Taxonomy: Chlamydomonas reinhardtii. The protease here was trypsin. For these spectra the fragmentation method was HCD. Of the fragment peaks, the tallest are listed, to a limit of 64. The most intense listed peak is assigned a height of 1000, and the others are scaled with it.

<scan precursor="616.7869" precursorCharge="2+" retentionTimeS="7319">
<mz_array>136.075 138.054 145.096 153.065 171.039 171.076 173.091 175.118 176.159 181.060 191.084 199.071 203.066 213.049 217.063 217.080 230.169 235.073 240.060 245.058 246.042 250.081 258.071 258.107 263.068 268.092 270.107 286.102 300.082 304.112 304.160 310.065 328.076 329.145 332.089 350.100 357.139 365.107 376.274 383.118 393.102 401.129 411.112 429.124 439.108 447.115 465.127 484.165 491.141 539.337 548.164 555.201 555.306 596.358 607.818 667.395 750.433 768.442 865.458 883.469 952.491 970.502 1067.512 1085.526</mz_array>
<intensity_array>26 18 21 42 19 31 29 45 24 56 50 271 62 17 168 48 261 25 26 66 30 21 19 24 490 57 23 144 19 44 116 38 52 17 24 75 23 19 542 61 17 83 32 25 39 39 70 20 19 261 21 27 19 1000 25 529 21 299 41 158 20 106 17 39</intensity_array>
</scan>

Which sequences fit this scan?
1. M(+15.99)DSDTAGYK(+229.16) - 0.99

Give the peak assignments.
{"y3": 596.358, "y1": 376.274, "y4": 667.395, "b2": 263.068, "y5": 768.442, "b2-CH4SO": 199.071, "tag ion": 230.169, "y2": 539.337, "y6": 883.469, "b3-CH4SO": 286.102, "y7": 970.502, "b4-CH4SO": 401.129, "b3": 350.100, "b4": 465.127, "b2-H2O": 245.058, "internal DS": 203.066, "internal DT": 217.080, "internal SDT": 304.112, "y6-H2O": 865.458, "b4-H2O": 447.115, "y8": 1085.526, "internal TA": 173.091, "imm(Y)": 136.075, "a2": 235.073, "b3-H2O": 332.089, "y5-H2O": 750.433, "internal TA-CO": 145.096, "b5-H2O": 548.164, "y7-H2O": 952.491, "y8-H2O": 1067.512}

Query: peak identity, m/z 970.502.
m/z 970.502 is assigned as y7, that is, the last 7 residues (SDTAGYK), charge 1+.

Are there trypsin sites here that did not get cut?
Count: 0.

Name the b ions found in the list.
b2, b3 and b4.

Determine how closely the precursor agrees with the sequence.
That is an error of -0.1 ppm, since the calculated m/z is 616.7870.